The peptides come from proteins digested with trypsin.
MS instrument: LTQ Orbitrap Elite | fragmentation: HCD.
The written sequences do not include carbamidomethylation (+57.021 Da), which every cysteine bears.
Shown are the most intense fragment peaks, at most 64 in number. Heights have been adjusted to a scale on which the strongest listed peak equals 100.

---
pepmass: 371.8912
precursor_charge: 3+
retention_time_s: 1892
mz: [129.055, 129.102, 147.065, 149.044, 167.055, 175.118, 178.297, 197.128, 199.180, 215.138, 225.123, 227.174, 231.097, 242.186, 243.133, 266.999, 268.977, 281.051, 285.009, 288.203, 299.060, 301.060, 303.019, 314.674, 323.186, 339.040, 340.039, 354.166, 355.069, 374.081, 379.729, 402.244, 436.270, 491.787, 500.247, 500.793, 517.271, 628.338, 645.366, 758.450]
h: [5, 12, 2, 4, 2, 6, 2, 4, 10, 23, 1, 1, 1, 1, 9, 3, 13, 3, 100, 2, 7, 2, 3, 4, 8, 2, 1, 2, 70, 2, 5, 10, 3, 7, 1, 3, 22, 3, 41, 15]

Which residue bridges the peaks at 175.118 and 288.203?
A gap of 113.085 fits leucine or isoleucine (L/I), residue mass 113.084.

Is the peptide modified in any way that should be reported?
No reportable modification.

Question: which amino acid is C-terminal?
Arginine (R)

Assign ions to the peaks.
y1 +R at 175.118; y2 +I at 288.203; y3 +N at 402.244; y4 +D at 517.271; y5 +K at 645.366; y5++ at 323.186; y6 +I at 758.450; y6++ at 379.729; y7++ +L at 436.270; y8++ +E at 500.793; b2 +LE at 243.133; y4-NH3 at 500.247; y5-NH3 at 628.338; y5-NH3++ at 314.674; y8-H2O++ at 491.787; b2-H2O at 225.123; a2 at 215.138

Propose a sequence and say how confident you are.
LELIKDNIR
Confidence: 0.99

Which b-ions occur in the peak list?
b2.

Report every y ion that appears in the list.
y1, y2, y3, y4, y5, y6, y7 and y8.

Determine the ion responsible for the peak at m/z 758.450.
At m/z 758.450 the ion is y6, which denotes the last 6 residues (IKDNIR), charge 1+.

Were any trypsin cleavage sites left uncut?
1 altogether: after K5.